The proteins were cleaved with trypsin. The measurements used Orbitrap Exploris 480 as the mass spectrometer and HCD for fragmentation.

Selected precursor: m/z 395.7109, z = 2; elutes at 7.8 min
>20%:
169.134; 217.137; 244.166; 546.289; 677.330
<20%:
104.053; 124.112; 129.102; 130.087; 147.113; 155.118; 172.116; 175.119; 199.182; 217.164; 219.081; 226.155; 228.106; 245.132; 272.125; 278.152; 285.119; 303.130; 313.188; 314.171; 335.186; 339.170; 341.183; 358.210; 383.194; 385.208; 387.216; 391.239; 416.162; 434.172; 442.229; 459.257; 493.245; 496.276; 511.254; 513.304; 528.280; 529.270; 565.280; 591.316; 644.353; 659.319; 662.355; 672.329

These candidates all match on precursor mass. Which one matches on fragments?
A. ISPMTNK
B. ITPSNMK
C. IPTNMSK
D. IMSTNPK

Answer: D (IMSTNPK). Matched b and y ions by option: 4 for A, 4 for B, 3 for C and 8 for D.

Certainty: 0.99
Annotated peaks:
- imm. M, 104.053
- y1-H2O, 129.102
- y1-NH3, 130.087
- y1, 147.113
- a2, 217.137
- int(MS), 219.081
- y2-H2O, 226.155
- y2, 244.166
- b2, 245.132
- int(STN-H2O), 285.119
- int(STN), 303.130
- y6++, 339.170
- y3-NH3, 341.183
- y3, 358.210
- int(MSTN), 434.172
- y4-NH3, 442.229
- y4, 459.257
- y5-H2O, 528.280
- y5, 546.289
- y6-H2O, 659.319
- y6, 677.330